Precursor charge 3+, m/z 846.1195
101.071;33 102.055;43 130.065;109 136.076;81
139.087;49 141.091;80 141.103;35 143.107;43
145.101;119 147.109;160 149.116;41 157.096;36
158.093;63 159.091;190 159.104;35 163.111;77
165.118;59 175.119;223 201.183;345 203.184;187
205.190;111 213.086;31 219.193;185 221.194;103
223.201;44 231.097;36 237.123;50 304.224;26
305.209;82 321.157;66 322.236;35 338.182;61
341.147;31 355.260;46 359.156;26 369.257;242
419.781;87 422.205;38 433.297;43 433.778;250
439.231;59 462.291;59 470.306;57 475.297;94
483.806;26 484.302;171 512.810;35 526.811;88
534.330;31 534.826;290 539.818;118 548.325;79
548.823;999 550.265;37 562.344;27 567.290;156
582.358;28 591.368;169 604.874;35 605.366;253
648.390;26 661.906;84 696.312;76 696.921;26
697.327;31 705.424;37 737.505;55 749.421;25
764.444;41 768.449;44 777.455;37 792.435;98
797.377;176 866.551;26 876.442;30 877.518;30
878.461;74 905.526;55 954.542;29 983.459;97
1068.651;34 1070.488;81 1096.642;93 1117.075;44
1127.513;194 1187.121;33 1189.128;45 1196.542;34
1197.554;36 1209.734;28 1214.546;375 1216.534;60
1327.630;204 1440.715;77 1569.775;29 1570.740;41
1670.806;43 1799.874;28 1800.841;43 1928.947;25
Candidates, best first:
1. (+304.21)-K(+304.21)ETEILSGSWTEQTYR | very strong, 99%
Mods: an iTRAQ 8-plex tag on the N-terminus and an iTRAQ 8-plex tag on K1
Chemical formula: C98[13C]14H178N28[15N]2O36
Precursor mass error: -2.5 ppm
Explained intensity: 57%
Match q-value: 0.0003
Protein match: Complement factor H (CFH, A0A452FF76)
Residues: 28-43
Species: Capra hircus
Observed mass: 2535.337 Da
Residues whose order the peaks leave open: T11-E12
Identified fragments: y1+ at 175.119; y2+ at 338.182; y3+ at 439.231; y4+ at 567.290; y6+ at 797.377; y7+ at 983.459; y8+ at 1070.488; y9+ at 1127.513; y10+ at 1214.546; y11+ at 1327.630; y12+ at 1440.715; y13+ at 1569.775; y14+ at 1670.806; y15+ at 1799.874; b1+ at 737.505; b1++ at 369.257; b2+ at 866.551; b2++ at 433.778; b3++ at 484.302; b4+ at 1096.642; b4++ at 548.823; b5+ at 1209.734; b5++ at 605.366; b6++ at 661.906; b7++ at 705.424; b9++ at 777.455; y1-NH3+ at 158.093; y2-NH3+ at 321.157; y3-NH3+ at 422.205; y4-NH3+ at 550.265; y10-H2O+ at 1196.542; b3-H2O++ at 475.297; b4-H2O++ at 539.818; b7-NH3++ at 696.921; b9-H2O++ at 768.449; a4+ at 1068.651; internal ET-H2O at 213.086; internal ET at 231.097; internal TEQ-H2O at 341.147; internal TEQ at 359.156; imm Q at 101.071; imm E at 102.055; imm Y at 136.076; imm W at 159.091; y10-H2O+ isotope at 1197.554

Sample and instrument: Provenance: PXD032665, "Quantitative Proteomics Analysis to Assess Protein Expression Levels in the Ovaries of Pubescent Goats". The sample originates from Capra hircus. Peptides were produced with trypsin as the protease. Note that the instrument was Q Exactive HF.